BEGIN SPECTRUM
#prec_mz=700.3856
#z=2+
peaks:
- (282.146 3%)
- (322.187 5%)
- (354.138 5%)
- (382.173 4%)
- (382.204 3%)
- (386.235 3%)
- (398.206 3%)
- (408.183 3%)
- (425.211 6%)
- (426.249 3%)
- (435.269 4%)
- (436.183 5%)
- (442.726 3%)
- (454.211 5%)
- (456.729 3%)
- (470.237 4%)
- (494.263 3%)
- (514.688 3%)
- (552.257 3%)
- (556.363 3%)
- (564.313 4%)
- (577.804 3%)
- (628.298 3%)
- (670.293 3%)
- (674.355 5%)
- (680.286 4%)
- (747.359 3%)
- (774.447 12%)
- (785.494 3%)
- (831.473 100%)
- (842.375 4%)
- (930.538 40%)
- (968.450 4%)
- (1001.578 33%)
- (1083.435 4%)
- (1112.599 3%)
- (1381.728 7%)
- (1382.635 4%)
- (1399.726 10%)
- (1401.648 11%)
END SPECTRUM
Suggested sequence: VGNQAVGPIEIFR
How sure: confident, 99%
Mods: none
Theoretical neutral mass: 1398.7619 Da
Share of listed intensity explained: 63%
Source protein: ATP-binding cassette sub-family B member 5 (Abcb5, B5X0E4)
Measured neutral mass: 1398.757 Da
Peak identities: {"831.473": "y7", "930.538": "y8", "1001.578": "y9", "774.447": "y6", "322.187": "y2", "435.269": "y3", "470.237": "b5", "382.173": "b4-NH3", "564.313": "y4", "1112.599": "y10-NH3"}

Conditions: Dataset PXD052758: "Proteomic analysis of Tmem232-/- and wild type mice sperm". Origin (species): Mus musculus. Experimental condition: material: sperm from caudal epididymis; time: 8 weeks old; multiplexed genotypes: Tmem232 knockout and wild type. Cleavage enzyme: trypsin. MS used: timsTOF Pro. Note that fragments of known charge are reported as if singly charged.